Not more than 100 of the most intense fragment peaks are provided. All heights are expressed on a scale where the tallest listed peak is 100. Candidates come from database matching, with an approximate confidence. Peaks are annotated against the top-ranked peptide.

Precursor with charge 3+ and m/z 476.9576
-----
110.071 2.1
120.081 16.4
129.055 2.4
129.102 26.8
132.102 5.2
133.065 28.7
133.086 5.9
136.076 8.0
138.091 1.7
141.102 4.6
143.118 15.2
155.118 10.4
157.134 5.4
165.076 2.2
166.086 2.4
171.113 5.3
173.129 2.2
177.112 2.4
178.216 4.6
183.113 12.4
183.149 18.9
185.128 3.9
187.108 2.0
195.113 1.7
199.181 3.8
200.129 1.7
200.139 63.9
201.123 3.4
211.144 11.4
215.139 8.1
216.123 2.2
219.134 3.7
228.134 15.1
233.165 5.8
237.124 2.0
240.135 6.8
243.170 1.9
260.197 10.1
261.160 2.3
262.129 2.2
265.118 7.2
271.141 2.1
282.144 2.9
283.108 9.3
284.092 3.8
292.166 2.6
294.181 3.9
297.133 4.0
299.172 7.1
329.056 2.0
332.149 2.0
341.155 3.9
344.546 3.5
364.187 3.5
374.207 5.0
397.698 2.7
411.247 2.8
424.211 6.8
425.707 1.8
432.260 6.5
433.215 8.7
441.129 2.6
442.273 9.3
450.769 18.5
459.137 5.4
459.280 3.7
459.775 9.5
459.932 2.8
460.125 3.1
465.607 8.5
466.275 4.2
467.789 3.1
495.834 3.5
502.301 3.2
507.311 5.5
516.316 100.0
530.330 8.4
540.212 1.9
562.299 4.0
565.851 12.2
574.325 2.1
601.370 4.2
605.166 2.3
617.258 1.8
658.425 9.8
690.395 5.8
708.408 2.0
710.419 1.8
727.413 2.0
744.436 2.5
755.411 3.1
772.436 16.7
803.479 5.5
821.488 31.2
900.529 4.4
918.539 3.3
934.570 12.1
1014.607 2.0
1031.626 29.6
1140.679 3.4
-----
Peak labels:
mz,ion
132.102,y1
260.197,y2
530.330,y5
658.425,y6
821.488,y7
411.247,y7++
934.570,y8
467.789,y8++
1031.626,y9
516.316,y9++
565.851,y10++
601.370,y11++
228.134,b2
299.172,b3
243.170,y2-NH3
459.280,y8-NH3++
1014.607,y9-NH3
282.144,b3-NH3
200.139,a2
143.118,int. AV-CO
157.134,int. LA-CO
171.113,int. AV
183.149,int. PL-CO
185.128,int. LA
211.144,int. PL
271.141,int. NGV
292.166,int. YK
374.207,int. PLY
502.301,int. PLYK
136.076,imm. Y
Putative peptide: NLAVPLYKNGVKI - very strong, 99%
Chemical formula: C67H113N17O17; Calculated mass: 1427.8500 Da; Error: +0.7 ppm; Matched intensity: 52%; Bond coverage: 9 of 12; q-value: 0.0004; Protein: Carbamoyl-phosphate synthase [ammonia], mitochondrial (CPS1, P31327); Neutral mass: 1427.851 Da; Order not shown by the fragments: N1-L2, N9-V11

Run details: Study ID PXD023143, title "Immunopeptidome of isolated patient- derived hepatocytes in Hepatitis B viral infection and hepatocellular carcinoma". Taxonomy: Homo sapiens. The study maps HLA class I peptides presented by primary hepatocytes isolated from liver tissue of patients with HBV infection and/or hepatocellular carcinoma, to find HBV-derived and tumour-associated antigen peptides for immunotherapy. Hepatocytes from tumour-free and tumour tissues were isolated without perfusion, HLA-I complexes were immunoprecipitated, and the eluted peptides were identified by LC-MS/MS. Sample conditions: extract: HLA-I bound peptides (immunoprecipitation). No protease was added before measurement. The instrument was Orbitrap Fusion Lumos, and the fragmentation method was HCD.